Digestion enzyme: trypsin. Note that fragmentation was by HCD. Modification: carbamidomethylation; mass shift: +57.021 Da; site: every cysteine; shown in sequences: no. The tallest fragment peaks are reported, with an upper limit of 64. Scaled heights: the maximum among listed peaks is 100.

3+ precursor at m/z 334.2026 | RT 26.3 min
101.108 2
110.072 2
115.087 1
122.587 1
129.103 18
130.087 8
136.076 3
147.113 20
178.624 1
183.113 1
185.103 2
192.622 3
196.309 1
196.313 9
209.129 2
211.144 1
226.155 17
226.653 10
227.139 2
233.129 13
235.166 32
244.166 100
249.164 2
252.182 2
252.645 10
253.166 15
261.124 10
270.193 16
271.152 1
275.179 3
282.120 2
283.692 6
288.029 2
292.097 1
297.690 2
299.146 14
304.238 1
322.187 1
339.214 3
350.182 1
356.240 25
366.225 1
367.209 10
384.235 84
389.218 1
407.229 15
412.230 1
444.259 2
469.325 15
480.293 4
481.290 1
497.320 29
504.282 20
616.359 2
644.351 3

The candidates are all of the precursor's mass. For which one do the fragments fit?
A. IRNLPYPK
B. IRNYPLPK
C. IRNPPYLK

Best fit: A
b and y ions with a match: 13 for A, 8 for B and 6 for C.

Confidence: 99%
Fragment assignments:
m/z 101.108: imm(K)
m/z 122.587: y2++
m/z 129.103: y1-H2O
m/z 130.087: y1-NH3
m/z 136.076: imm(Y)
m/z 147.113: y1
m/z 192.622: b3++
m/z 211.144: int(LP)
m/z 226.155: y2-H2O
m/z 227.139: y2-NH3
m/z 233.129: int(PY-CO)
m/z 244.166: y2
m/z 249.164: b4++
m/z 252.182: b2-H2O
m/z 252.645: y4++
m/z 253.166: b2-NH3
m/z 261.124: int(PY)
m/z 270.193: b2
m/z 271.152: int(RN)
m/z 297.690: b5++
m/z 356.240: a3
m/z 366.225: b3-H2O
m/z 367.209: b3-NH3
m/z 384.235: b3
m/z 389.218: y3-H2O
m/z 407.229: y3
m/z 444.259: y7++
m/z 469.325: a4
m/z 480.293: b4-NH3
m/z 481.290: int(RNLP)
m/z 497.320: b4
m/z 504.282: y4